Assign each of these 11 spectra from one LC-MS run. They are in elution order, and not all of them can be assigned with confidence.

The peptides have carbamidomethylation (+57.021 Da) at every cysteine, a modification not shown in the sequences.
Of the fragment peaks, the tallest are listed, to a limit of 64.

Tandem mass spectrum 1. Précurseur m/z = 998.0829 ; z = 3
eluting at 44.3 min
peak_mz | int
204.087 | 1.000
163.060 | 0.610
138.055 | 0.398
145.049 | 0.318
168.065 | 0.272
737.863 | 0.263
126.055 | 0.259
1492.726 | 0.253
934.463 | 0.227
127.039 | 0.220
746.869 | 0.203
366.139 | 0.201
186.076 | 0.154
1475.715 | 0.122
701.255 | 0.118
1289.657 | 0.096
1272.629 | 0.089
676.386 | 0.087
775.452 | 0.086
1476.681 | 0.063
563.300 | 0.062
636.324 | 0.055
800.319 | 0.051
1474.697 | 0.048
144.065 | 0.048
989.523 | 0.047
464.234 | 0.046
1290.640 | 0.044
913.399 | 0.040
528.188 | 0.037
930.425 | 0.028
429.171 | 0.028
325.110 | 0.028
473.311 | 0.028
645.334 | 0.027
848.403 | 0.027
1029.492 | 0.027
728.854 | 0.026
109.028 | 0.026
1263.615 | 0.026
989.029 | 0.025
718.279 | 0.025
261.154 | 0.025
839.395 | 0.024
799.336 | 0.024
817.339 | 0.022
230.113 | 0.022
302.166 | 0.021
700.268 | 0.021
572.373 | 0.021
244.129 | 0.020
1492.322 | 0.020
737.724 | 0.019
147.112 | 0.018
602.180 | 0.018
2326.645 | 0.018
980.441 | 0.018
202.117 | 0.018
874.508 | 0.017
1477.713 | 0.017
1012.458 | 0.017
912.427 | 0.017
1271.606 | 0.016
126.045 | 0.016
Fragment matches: [(138.055, "HexNAc fragment oxonium"), (144.065, "HexNAc fragment oxonium"), (147.112, "y1"), (168.065, "HexNAc-2H2O oxonium"), (186.076, "HexNAc-H2O oxonium"), (202.117, "a2"), (204.087, "HexNAc oxonium"), (230.113, "b2"), (244.129, "y2-NH3"), (261.154, "y2"), (366.139, "HexHexNAc oxonium"), (473.311, "y4"), (528.188, "Hex2HexNAc oxonium"), (572.373, "y5"), (602.180, "b5-NH3"), (645.334, "Y0++"), (700.268, "b6-H2O"), (701.255, "b6-NH3"), (718.279, "b6"), (746.869, "Y1++"), (799.336, "b7-H2O"), (800.319, "b7-NH3"), (817.339, "b7"), (848.403, "Y2++"), (912.427, "b8-H2O"), (913.399, "b8-NH3"), (930.425, "b8"), (1012.458, "b9-NH3"), (1029.492, "b9"), (1289.657, "Y0"), (1492.726, "Y1")]
Peptide matches:
1. QTCDNVVIVN(+1702.58)K (prob. 90%)

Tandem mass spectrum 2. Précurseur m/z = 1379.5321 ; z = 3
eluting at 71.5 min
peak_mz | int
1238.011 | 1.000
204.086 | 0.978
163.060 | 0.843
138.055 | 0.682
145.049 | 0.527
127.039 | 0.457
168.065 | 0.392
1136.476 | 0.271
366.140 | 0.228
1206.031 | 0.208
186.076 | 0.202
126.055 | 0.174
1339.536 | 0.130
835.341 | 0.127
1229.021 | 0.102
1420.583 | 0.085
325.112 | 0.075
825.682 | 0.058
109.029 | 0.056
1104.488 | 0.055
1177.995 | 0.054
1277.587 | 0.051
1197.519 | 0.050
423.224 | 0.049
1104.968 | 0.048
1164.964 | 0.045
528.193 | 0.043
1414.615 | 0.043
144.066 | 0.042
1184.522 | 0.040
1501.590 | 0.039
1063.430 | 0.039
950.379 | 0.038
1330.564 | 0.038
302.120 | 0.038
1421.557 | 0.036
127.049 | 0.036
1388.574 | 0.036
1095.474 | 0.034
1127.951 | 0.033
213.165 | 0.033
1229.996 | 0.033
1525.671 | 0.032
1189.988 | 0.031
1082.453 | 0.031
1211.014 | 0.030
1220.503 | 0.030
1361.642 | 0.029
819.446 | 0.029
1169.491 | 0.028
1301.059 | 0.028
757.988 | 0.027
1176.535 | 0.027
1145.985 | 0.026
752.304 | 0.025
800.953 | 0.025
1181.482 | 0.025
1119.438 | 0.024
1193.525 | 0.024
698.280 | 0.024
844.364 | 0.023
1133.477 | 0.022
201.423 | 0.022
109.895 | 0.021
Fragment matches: [(138.055, "HexNAc fragment oxonium"), (144.066, "HexNAc fragment oxonium"), (168.065, "HexNAc-2H2O oxonium"), (186.076, "HexNAc-H2O oxonium"), (204.086, "HexNAc oxonium"), (366.140, "HexHexNAc oxonium"), (423.224, "y3"), (528.193, "Hex2HexNAc oxonium"), (698.280, "y5"), (757.988, "Y0+++"), (825.682, "Y1+++"), (835.341, "y6"), (950.379, "y7"), (1136.476, "Y0++"), (1176.535, "y9"), (1238.011, "Y1++"), (1277.587, "y10"), (1420.583, "b12-NH3"), (1501.590, "Y4++")]
Peptide matches:
1. M(+15.99)YN(+1864.63)CTATHTLLDHCDFEK (prob. 90%)

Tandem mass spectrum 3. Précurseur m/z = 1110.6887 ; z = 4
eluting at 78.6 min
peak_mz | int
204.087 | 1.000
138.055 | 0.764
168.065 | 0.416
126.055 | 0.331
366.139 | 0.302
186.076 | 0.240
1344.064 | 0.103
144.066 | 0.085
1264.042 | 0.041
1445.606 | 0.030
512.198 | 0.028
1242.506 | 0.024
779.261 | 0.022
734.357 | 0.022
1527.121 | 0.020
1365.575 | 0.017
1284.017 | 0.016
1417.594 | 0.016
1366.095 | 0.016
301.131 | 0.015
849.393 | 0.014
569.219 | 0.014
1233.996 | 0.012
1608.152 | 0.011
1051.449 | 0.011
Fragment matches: [(138.055, "HexNAc fragment oxonium"), (144.066, "HexNAc fragment oxonium"), (168.065, "HexNAc-2H2O oxonium"), (186.076, "HexNAc-H2O oxonium"), (204.087, "HexNAc oxonium"), (301.131, "b2"), (366.139, "HexHexNAc oxonium"), (512.198, "HexHexNAcFuc oxonium"), (734.357, "y6"), (779.261, "b6"), (849.393, "y7"), (1051.449, "y9"), (1242.506, "Y0++"), (1344.064, "Y1++"), (1445.606, "Y2++")]
Peptide matches:
1. HYSCACPSGWNLSDDSVNCVR plus an N-glycan near 1956 Da; its composition is open (prob. 90%)

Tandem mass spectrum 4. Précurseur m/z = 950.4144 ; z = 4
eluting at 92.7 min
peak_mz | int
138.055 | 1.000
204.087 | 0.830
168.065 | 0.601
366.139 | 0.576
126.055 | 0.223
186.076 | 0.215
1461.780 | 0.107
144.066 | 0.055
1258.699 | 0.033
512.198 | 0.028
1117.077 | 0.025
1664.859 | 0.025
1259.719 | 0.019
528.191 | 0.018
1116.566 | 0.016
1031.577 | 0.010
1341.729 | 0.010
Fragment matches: no assignments
Peptide matches: no confident match

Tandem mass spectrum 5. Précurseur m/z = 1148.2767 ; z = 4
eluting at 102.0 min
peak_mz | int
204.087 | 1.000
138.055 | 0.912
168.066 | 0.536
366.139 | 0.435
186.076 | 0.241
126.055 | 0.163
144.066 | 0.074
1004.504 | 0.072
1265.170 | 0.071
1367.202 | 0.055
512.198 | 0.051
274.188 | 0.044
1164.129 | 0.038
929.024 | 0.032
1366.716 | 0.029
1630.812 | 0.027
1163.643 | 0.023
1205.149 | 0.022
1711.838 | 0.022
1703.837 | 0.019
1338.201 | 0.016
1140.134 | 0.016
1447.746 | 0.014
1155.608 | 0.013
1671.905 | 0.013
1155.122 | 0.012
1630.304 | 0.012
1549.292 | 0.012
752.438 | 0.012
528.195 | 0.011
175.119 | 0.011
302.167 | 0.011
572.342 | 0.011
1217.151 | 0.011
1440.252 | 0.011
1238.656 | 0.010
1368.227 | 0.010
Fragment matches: [(138.055, "HexNAc fragment oxonium"), (144.066, "HexNAc fragment oxonium"), (168.066, "HexNAc-2H2O oxonium"), (175.119, "y1"), (186.076, "HexNAc-H2O oxonium"), (204.087, "HexNAc oxonium"), (274.188, "y2"), (366.139, "HexHexNAc oxonium"), (512.198, "HexHexNAcFuc oxonium"), (528.195, "Hex2HexNAc oxonium"), (752.438, "b6"), (1004.504, "y8"), (1163.643, "Y0++"), (1265.170, "Y1++"), (1338.201, "Y1+Fuc++"), (1366.716, "Y2++"), (1447.746, "Y3++")]
Peptide matches:
1. KYFSIIKNQTVPFLEEDVR, glycosylated (about 2264 Da of glycan, composition uncertain) (prob. 90%)

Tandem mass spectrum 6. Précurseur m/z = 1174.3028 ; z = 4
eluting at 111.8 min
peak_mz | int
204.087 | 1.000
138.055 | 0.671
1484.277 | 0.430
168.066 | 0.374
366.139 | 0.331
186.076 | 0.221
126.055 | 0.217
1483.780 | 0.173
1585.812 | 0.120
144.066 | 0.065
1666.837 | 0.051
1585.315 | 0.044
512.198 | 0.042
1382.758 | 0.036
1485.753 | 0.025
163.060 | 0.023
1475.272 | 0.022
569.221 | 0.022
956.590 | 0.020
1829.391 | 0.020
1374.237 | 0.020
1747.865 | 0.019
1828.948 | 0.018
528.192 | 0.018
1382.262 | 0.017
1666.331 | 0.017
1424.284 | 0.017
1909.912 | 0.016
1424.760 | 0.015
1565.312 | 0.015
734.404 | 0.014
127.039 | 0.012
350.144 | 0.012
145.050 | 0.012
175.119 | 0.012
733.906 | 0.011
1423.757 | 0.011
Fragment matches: no assignments
Peptide matches: no reliable match

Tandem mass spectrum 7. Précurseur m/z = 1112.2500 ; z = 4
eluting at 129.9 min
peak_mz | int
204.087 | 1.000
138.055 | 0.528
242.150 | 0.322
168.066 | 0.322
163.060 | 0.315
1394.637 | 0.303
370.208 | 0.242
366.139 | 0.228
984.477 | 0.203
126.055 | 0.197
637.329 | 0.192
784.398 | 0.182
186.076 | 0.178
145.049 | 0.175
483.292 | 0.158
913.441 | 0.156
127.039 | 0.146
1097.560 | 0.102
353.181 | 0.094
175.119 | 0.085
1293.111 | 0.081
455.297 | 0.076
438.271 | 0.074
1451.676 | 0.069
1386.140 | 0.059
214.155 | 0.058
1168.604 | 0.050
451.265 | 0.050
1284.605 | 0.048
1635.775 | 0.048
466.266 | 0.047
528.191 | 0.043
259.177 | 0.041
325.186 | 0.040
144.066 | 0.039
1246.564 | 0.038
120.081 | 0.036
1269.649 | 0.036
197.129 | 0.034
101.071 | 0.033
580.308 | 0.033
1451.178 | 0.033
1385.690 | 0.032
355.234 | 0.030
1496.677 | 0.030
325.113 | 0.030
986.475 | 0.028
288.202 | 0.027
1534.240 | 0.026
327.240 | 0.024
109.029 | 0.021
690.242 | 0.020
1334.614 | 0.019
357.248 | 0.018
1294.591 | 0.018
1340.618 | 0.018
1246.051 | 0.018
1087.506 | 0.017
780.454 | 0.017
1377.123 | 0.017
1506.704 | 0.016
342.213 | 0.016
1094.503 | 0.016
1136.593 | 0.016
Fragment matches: no assignments
Peptide matches: unassigned

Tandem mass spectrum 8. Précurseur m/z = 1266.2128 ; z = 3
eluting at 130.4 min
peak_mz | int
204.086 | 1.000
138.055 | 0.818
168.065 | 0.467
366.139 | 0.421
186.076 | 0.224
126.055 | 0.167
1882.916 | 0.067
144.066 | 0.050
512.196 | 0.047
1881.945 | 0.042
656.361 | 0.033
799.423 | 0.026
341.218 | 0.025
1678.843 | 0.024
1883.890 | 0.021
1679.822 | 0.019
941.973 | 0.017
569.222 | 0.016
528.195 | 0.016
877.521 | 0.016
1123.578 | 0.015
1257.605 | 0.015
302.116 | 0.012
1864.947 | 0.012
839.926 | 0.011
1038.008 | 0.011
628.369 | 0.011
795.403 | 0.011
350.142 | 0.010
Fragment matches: no assignments
Peptide matches: no peptide assigned

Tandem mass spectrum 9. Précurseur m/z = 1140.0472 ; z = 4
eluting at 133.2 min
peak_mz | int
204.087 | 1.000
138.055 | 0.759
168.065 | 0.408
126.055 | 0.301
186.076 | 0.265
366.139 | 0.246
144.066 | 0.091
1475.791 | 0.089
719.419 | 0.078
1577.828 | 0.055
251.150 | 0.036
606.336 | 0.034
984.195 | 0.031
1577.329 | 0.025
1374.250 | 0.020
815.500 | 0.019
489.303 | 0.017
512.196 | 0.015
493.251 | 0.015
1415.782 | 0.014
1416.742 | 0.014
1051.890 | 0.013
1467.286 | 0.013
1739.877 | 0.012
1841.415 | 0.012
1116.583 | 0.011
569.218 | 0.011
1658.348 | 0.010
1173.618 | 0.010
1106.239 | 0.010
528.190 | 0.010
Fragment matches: [(138.055, "HexNAc fragment oxonium"), (144.066, "HexNAc fragment oxonium"), (168.065, "HexNAc-2H2O oxonium"), (186.076, "HexNAc-H2O oxonium"), (204.087, "HexNAc oxonium"), (251.150, "b2"), (366.139, "HexHexNAc oxonium"), (489.303, "y5"), (493.251, "b4"), (512.196, "HexHexNAcFuc oxonium"), (528.190, "Hex2HexNAc oxonium"), (606.336, "b5"), (719.419, "b6"), (815.500, "y8"), (984.195, "Y1+++"), (1051.890, "Y2+++"), (1374.250, "Y0++"), (1415.782, "y13"), (1475.791, "Y1++"), (1577.329, "Y2++"), (1577.828, "Y2++ isotope"), (1658.348, "Y3++")]
Peptide matches:
1. LHNQLLPN(+1809.67)TTTVEKDIDQVVTAGLK (prob. 90%)

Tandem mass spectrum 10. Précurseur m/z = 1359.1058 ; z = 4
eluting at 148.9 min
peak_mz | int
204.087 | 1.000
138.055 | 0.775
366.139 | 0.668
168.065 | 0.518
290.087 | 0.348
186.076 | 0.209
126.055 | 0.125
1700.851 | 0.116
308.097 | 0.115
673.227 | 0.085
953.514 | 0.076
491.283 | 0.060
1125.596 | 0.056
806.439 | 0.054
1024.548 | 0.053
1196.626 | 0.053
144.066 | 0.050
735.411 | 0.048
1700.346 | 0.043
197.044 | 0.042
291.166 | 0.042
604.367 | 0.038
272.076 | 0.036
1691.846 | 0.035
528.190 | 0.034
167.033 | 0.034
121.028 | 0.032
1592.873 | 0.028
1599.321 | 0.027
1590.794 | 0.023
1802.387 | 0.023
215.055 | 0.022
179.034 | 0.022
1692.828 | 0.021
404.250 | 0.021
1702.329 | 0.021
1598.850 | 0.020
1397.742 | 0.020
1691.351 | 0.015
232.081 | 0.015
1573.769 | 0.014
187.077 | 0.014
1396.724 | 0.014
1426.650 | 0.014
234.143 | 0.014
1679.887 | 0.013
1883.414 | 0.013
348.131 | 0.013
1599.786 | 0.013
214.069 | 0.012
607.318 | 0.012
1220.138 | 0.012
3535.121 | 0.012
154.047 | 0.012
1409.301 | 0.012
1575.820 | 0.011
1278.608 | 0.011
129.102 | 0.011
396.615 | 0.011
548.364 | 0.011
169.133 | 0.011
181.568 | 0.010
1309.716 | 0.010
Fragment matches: no assignments
Peptide matches: none found

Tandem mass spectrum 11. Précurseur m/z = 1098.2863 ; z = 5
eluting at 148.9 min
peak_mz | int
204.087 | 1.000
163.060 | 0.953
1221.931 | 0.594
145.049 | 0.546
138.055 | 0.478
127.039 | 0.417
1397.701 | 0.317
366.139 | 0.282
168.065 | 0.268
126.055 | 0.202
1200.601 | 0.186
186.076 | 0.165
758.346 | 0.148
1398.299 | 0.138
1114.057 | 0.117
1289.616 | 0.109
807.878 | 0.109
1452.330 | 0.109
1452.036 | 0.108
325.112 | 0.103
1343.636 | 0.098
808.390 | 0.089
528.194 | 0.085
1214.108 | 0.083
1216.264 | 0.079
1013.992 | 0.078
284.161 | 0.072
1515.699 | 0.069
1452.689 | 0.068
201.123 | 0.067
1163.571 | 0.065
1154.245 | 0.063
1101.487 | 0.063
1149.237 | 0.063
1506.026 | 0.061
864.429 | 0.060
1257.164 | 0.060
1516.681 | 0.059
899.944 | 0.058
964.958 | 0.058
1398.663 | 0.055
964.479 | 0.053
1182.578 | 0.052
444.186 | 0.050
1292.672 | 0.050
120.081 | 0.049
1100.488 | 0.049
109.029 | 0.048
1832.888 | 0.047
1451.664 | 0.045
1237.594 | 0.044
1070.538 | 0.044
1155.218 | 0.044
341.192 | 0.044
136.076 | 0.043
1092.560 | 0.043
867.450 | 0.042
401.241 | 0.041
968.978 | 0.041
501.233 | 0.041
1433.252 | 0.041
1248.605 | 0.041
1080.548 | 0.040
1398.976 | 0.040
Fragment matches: [(120.081, "immonium F"), (136.076, "immonium Y"), (138.055, "HexNAc fragment oxonium"), (168.065, "HexNAc-2H2O oxonium"), (186.076, "HexNAc-H2O oxonium"), (201.123, "internal VT"), (204.087, "HexNAc oxonium"), (341.192, "y3"), (366.139, "HexHexNAc oxonium"), (401.241, "internal TVSL"), (444.186, "b4"), (528.194, "Hex2HexNAc oxonium"), (758.346, "y13++"), (807.878, "y14++"), (864.429, "y15++"), (867.450, "b16++"), (899.944, "y16++"), (964.479, "y17++"), (1013.992, "y18++"), (1070.538, "y19++"), (1114.057, "y20++"), (1154.245, "Y0+++"), (1163.571, "y21++"), (1182.578, "y10"), (1214.108, "y22++"), (1221.931, "Y1+++"), (1289.616, "Y2+++"), (1343.636, "Y3+++"), (1451.664, "Y5+++"), (1515.699, "y13")]
Peptide matches:
1. RGDDLYTN(+2026.69)VTVSLVEALVGFEM(+15.99)DITHLDGHK (prob. 90%)

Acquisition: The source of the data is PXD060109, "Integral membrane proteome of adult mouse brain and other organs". The sample analysed here came from Mus musculus. Label-free quantitative proteomics of integral membrane fractions from brain and other organs of adult wild-type mice, used to compare the abundance of calcium transport systems (PMCA, NCX, SERCA) across tissues. There is one run per tissue. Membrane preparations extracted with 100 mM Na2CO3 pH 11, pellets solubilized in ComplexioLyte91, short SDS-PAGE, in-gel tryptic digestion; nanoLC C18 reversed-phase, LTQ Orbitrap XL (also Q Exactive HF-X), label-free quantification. Sample conditions: genotype: wild type; material: kidney; extract: integral membrane fraction (carbonate-extracted); time: adult. Enzyme used for proteolysis: trypsin.